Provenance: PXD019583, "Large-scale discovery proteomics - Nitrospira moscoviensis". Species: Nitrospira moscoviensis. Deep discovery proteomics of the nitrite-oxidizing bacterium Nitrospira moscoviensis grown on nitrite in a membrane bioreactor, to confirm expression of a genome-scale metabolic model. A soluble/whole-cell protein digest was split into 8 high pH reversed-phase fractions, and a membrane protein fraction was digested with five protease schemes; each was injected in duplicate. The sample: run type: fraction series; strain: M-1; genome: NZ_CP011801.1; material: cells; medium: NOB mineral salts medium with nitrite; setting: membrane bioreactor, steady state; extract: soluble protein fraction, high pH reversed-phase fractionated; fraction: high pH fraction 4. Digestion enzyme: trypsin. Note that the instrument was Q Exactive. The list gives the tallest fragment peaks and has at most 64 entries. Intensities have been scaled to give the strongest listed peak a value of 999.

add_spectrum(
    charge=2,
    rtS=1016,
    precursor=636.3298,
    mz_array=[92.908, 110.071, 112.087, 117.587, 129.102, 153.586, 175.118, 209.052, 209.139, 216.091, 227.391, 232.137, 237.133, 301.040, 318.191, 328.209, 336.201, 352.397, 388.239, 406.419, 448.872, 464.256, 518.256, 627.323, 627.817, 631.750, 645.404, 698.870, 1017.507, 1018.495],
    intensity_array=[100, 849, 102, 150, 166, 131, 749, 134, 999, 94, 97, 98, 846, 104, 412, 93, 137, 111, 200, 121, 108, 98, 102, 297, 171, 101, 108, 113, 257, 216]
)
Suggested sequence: HVVQSAFDGRR
P(correct): 99%
PTMs: none
Chemical formula: C54H86N20O16
Bond coverage: 5 of 10
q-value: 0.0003
Protein: fructose-bisphosphate aldolase (fbaB, A0A0K2GFX6)
Protein's organism: Nitrospira moscoviensis
Order not fixed by the main ion series: H1-V2, S5-D8, G9-R10
What each peak is: 175.118 is y1, 388.239 is y3, 237.133 is b2, 336.201 is b3, 464.256 is b4, 1017.507 is y9-H2O, 1018.495 is y9-NH3, 318.191 is b3-H2O, 209.139 is a2, 627.323 is prec-H2O^2, 627.817 is prec-NH3^2, 110.071 is immonium H, 112.087 is immonium R-NH3